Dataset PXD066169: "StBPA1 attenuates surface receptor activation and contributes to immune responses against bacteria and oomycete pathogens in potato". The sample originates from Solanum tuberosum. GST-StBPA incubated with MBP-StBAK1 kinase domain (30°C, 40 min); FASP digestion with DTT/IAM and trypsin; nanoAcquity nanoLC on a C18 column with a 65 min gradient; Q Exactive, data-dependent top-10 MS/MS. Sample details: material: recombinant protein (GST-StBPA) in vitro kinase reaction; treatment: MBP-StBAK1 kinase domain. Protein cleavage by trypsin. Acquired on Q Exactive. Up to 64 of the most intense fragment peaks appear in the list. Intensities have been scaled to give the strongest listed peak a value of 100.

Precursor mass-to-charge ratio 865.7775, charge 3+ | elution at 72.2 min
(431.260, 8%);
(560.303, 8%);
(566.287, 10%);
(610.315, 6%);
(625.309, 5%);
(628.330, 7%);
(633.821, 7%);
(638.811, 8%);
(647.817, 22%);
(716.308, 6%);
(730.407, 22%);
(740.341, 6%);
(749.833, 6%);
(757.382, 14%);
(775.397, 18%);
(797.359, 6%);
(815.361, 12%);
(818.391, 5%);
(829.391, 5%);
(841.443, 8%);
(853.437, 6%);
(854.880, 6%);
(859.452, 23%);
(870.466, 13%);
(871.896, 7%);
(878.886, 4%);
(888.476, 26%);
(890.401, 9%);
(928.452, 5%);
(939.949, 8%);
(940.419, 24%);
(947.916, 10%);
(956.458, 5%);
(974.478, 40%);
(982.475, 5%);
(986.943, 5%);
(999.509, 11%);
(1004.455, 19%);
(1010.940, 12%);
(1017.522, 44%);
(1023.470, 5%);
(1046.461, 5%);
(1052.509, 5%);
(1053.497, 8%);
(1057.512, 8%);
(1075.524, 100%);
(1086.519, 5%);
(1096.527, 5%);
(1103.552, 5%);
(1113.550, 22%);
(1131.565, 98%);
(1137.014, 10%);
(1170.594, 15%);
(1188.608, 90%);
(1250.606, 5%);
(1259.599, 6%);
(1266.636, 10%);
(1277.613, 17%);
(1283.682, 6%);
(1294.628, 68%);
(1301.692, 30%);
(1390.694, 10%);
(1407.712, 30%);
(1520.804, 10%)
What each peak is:
431.260: y4
560.303: y5 +E
730.407: y7 +GL
859.452: y8 +E
974.478: y9 +D
1075.524: y10 +T
1188.608: y11 +L
1301.692: y12 +L
628.330: b5
775.397: b6 +F
888.476: b7 +L
1017.522: b8 +E
1131.565: b9 +N
566.287: b9^2+
1294.628: b10 +Y
647.817: b10^2+
1407.712: b11 +L
1520.804: b12 +L
841.443: y8-H2O
956.458: y9-H2O
1057.512: y10-H2O
1170.594: y11-H2O
1283.682: y12-H2O
610.315: b5-H2O
757.382: b6-H2O
870.466: b7-H2O
999.509: b8-H2O
1113.550: b9-H2O
1277.613: b10-NH3
638.811: b10-H2O^2+
1390.694: b11-NH3
1266.636: a10
Likeliest peptide: ELAK[Carbamidomethyl]EFLENYLLTDEGLEAVNK (tentative, 55%); ELAKE[Carbamidomethyl]FLENYLLTDEGLEAVNK (doubtful, 10%); E[Carbamidomethyl]LAKEFLENYLLTDEGLEAVNK (doubtful, 5%)
Measured neutral mass: 2594.311 Da